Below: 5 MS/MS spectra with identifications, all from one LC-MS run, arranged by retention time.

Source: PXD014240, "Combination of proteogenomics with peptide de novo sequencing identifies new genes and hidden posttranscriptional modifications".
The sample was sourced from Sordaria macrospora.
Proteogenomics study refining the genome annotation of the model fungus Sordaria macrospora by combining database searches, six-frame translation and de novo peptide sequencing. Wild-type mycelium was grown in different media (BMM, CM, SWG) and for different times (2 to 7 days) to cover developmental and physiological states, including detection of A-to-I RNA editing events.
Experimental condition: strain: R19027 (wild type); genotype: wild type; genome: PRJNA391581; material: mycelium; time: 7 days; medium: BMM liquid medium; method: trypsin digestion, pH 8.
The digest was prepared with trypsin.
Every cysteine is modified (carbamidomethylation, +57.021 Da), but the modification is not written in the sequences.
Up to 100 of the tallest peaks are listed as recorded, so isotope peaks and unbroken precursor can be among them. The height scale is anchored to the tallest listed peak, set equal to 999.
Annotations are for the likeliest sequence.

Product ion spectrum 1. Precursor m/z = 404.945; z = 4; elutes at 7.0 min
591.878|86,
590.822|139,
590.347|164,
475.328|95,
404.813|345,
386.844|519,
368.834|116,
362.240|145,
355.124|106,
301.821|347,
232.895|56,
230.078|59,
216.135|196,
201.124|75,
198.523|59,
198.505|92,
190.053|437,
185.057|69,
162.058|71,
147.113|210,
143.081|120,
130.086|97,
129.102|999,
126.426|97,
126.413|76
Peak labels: y1 = 147.113, y3 = 362.240, y4 = 475.328, y5 = 590.347, b1 = 190.053, y1-H2O = 129.102, y1-NH3 = 130.086, y10-H2O++ = 590.822, b3-CH4SO = 355.124, a1 = 162.058
ID: [+42.0106]-M[+15.9949]NDEDKVHDISKK (90%)
Calculated monoisotopic mass: 1615.7512 Da; Backbone bonds with an ion: 5 of 12; Residues the ladder does not order: N2-H8, S11-K12

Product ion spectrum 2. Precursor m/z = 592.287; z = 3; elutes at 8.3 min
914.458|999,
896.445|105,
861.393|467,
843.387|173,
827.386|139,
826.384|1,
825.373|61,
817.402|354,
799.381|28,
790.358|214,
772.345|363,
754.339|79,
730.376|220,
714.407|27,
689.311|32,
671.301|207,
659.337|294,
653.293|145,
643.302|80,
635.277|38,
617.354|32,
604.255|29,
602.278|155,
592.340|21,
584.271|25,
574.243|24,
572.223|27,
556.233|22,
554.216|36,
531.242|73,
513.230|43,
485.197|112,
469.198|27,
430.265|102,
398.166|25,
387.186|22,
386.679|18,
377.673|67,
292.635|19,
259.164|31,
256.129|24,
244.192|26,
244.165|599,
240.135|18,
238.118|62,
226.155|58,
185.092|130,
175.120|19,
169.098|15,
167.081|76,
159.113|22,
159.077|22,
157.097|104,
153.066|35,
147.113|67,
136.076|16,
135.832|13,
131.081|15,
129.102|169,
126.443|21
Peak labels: y1 = 147.113, y2 = 244.165, y4 = 430.265, y7 = 659.337, y8 = 730.376, y9 = 817.402, y10 = 914.458, b3 = 387.186, b5 = 531.242, b6 = 602.278, b7 = 689.311, b8 = 790.358, b9 = 861.393, y1-H2O = 129.102, y2-H2O = 226.155, y10-H2O = 896.445, b2-H2O = 240.135, b3-H2O++ = 185.092, b5-H2O = 513.230, b6-H2O = 584.271, b6-H2O++ = 292.635, b7-H2O = 671.301, b8-H2O = 772.345, b8-H2O++ = 386.679, b9-H2O = 843.387, int(SA-CO) = 131.081, int(SA) = 159.077, int(AP) = 169.098, int(APS-H2O) = 238.118, int(APS) = 256.129, int(PSAGGD) = 485.197
ID: KEEGSASTAPSAGGDSVPK (99%)
Calculated monoisotopic mass: 1773.8381 Da; Backbone bonds with an ion: 12 of 18; Residues the ladder does not order: K1-E3, G4-S5, G13-D15, S16-V17

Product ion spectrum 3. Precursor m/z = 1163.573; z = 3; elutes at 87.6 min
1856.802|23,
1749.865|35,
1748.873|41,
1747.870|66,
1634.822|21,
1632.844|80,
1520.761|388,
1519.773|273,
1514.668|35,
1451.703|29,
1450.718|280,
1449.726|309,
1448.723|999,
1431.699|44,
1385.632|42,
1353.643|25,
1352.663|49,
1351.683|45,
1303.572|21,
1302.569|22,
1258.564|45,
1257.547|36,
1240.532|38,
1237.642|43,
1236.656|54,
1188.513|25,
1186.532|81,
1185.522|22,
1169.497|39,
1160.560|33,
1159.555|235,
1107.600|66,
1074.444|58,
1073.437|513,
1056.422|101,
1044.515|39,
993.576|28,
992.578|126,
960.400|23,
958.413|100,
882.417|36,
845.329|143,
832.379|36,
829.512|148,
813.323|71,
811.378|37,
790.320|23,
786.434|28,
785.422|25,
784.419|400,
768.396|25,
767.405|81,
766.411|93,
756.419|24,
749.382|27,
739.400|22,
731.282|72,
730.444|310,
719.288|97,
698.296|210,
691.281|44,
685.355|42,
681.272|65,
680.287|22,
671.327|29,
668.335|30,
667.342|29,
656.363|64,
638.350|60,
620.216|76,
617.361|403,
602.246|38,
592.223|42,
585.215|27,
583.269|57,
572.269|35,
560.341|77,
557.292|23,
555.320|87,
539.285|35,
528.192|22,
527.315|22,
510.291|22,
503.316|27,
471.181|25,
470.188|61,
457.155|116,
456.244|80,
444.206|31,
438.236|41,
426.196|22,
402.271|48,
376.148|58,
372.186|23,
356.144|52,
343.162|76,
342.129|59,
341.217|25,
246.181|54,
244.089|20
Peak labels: y2 = 246.181, y4 = 402.271, y5 = 503.316, y6 = 560.341, y7 = 617.361, y8 = 730.444, y9 = 829.512, y10 = 992.578, y11 = 1107.600, y12 = 1236.656, y13 = 1351.683, y14 = 1448.723, y15 = 1519.773, y16 = 1632.844, y17 = 1747.870, b4 = 341.217, b5 = 456.244, b6 = 555.320, b7 = 656.363, b8 = 784.419, b11 = 1159.555, y13-H2O++ = 667.342, y14-NH3 = 1431.699, b5-H2O = 438.236, b7-H2O = 638.350, b8-H2O = 766.411, a6 = 527.315, a8 = 756.419, int(DPE) = 342.129, int(NLD) = 343.162, int(PEE) = 356.144, int(PYD) = 376.148, int(DVTQ) = 444.206, int(PDED) = 457.155, int(PEEN) = 470.188, int(PEENL) = 583.269, int(PYDPE) = 602.246, int(PDEDY) = 620.216, int(PEENLD) = 698.296, int(PDEDYV) = 719.288, int(PYDPEE) = 731.282, b8 13C = 785.422, y10 13C = 993.576, b11 13C = 1160.560, y14 13C = 1449.726, y14 13C2 = 1450.718, y17 13C = 1748.873, y17 13C2 = 1749.865
ID: LVGADVTQPYDPEENLDIAPDEDYVIGGTGVVK (99%)
Calculated monoisotopic mass: 3487.6882 Da; Backbone bonds with an ion: 21 of 32; Residues the ladder does not order: L1-A4, P9-D11, P12-L16, G30-V31, V32-K33

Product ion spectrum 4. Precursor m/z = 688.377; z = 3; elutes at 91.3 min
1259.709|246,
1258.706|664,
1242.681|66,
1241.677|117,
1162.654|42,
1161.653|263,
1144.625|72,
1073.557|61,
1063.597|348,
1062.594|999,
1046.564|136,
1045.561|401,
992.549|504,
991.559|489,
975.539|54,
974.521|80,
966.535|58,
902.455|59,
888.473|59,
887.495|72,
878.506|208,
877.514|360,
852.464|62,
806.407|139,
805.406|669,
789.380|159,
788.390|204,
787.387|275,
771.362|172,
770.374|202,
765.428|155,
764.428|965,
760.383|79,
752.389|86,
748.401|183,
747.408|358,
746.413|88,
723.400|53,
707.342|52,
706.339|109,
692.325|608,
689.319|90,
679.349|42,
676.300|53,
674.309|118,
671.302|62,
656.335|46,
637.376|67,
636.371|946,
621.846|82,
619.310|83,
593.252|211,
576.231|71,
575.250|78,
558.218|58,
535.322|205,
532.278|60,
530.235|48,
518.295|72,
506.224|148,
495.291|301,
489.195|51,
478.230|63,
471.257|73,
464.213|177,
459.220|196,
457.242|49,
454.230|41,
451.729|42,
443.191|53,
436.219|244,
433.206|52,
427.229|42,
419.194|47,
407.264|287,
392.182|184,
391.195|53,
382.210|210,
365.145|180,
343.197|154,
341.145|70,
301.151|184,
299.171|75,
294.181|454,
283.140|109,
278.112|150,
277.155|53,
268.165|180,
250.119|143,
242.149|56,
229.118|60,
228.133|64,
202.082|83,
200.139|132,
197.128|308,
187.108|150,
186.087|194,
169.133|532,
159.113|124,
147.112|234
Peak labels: y1 = 147.112, y2 = 294.181, y3 = 407.264, y4 = 535.322, y4++ = 268.165, y5 = 636.371, y6 = 764.428, y7 = 877.514, y8 = 991.559, y9 = 1062.594, y10 = 1161.653, y11 = 1258.706, b2 = 187.108, b3 = 301.151, b4 = 464.213, b6 = 692.325, b7 = 805.406, b8 = 902.455, y2-NH3 = 277.155, y4-NH3 = 518.295, y6-H2O = 746.413, y6-NH3 = 747.408, y8-NH3 = 974.521, y9-NH3 = 1045.561, y10-NH3 = 1144.625, y11-NH3 = 1241.677, b3-H2O = 283.140, b6-H2O = 674.309, b7-H2O = 787.387, a2 = 159.113, a4 = 436.219, int(PV-CO) = 169.133, int(AN) = 186.087, int(PV) = 197.128, int(NL-CO) = 200.139, int(SN) = 202.082, int(NL) = 228.133, int(LD) = 229.118, int(LQ) = 242.149, int(NY-CO) = 250.119, int(NY) = 278.112, int(ANL) = 299.171, int(LQT) = 343.197, int(SNY) = 365.145, int(PVAN) = 382.210, int(NYL) = 391.195, int(YLD) = 392.182, int(ANLQ) = 427.229, int(NLQT) = 457.242, int(LQTQ) = 471.257, int(SNYL) = 478.230, int(PVANL) = 495.291, int(NYLD) = 506.224, y5 13C = 637.376, y6 13C = 765.428, b7-H2O 13C = 788.390, b7 13C = 806.407, y9-NH3 13C = 1046.564, y9 13C = 1063.597, y10 13C = 1162.654, y11-NH3 13C = 1242.681, y11 13C = 1259.709
ID: VSNYLDLPVANLQTQLFK (99%)
Calculated monoisotopic mass: 2062.1099 Da; Backbone bonds with an ion: 15 of 17; Residues the ladder does not order: V1-S2, L5-D6

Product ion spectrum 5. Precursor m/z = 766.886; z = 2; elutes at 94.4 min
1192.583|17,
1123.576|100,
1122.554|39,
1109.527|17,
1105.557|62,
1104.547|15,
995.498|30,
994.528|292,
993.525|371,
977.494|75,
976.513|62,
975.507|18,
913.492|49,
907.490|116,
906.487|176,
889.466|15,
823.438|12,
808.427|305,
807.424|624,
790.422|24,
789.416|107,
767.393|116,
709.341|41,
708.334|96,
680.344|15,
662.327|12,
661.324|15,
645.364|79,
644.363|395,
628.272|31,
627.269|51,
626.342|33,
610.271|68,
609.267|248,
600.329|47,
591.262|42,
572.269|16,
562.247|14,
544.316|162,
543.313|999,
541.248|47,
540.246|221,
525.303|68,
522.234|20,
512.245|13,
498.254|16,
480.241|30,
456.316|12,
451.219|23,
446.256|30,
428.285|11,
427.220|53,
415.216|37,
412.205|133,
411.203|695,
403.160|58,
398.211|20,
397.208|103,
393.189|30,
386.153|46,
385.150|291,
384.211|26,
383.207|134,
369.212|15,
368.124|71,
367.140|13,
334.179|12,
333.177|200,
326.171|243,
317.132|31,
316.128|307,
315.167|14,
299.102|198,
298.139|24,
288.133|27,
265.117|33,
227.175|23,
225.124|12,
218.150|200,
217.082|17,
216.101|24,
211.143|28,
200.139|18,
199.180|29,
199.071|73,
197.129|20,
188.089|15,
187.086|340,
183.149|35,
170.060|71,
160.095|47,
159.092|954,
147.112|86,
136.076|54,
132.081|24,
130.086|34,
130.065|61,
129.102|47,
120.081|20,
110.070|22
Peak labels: y1 = 147.112, y2 = 218.150, y3 = 333.177, y4 = 446.256, y5 = 543.313, y6 = 644.363, y7 = 807.424, y8 = 906.487, y9 = 993.525, y10 = 1122.554, b2 = 225.124, b3 = 411.203, b4 = 540.246, b5 = 627.269, y1-H2O = 129.102, y1-NH3 = 130.086, y2-H2O = 200.139, y3-H2O = 315.167, y5-H2O = 525.303, y7-H2O = 789.416, y8-NH3 = 889.466, y9-H2O = 975.507, y10-H2O = 1104.547, b3-H2O = 393.189, b4-H2O = 522.234, b5-H2O = 609.267, b6-H2O = 708.334, a2 = 197.129, a3 = 383.207, int(PL-CO) = 183.149, int(ES-H2O) = 199.071, int(PL) = 211.143, int(ES) = 217.082, int(YT) = 265.117, int(WE-CO) = 288.133, int(WE) = 316.128, int(PLD) = 326.171, int(WES-H2O) = 385.150, int(PLDA) = 397.208, int(WES) = 403.160, int(TPLD) = 427.220, int(SVYT) = 451.219, imm Y = 136.076, imm W = 159.092, imm W 13C = 160.095, int(WE) 13C = 317.132, y3 13C = 334.179, a3 13C = 384.211, int(WES-H2O) 13C = 386.153, int(PLDA) 13C = 398.211, b3 13C = 412.205, b4 13C = 541.248, y5 13C = 544.316, b5-H2O 13C = 610.271, b5 13C = 628.272, y6 13C = 645.364, b6-H2O 13C = 709.341, y7-H2O 13C = 790.422, y7 13C = 808.427, y8 13C = 907.490, y9 13C = 994.528
ID: [-17.0265]-QLWESVYTPLDAK (99%)
Calculated monoisotopic mass: 1531.7559 Da; Backbone bonds with an ion: 11 of 12; Residues the ladder does not order: Q1-L2